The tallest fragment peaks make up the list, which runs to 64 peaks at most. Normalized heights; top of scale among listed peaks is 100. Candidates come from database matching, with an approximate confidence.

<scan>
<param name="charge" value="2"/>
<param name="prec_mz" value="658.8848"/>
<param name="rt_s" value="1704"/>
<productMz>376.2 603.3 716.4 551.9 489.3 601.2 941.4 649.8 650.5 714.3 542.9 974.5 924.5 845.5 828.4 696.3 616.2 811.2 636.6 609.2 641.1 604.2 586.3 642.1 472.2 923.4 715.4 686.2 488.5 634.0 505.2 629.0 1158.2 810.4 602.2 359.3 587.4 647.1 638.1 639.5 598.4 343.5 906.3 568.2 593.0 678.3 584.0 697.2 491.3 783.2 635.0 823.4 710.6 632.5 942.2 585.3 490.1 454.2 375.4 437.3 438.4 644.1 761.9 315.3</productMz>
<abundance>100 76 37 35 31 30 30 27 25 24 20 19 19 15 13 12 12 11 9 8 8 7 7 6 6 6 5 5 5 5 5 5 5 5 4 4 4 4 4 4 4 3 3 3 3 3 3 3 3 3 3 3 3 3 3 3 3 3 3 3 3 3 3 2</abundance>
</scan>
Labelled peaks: 376.2 y1 +K(+229.16); 489.3 y2 +L; 603.3 y3 +N; 716.4 y4 +I; 845.5 y5 +E; 974.5 y6 +E; 551.9 y7^2+ +Q; 472.2 b4; 601.2 b5 +E; 714.3 b6 +I; 828.4 b7 +N; 941.4 b8 +L; 585.3 y3-H2O; 586.3 y3-NH3; 542.9 y7-H2O^2+; 454.2 b4-H2O; 696.3 b6-H2O; 810.4 b7-H2O; 811.2 b7-NH3; 923.4 b8-H2O; 924.5 b8-NH3; 649.8 p-H2O^2+; 490.1 y2 13C; 602.2 b5 13C; 604.2 y3 13C; 715.4 b6 13C; 942.2 b8 13C
Putative peptide: LTQEEINLK(+229.16) [99%]
PTMs: a TMT 6/10/11-plex tag on K9 | Precursor error: +0.0 ppm | Matched intensity: 76% | Bonds covered: 7 of 8 | Taxon: Mus musculus

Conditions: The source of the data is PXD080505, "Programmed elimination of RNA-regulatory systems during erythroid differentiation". The study covers Homo sapiens and Mus musculus. Proteins were digested with trypsin. The experiment used CID for fragmentation. The fragment scans are low resolution (about ±0.5 m/z).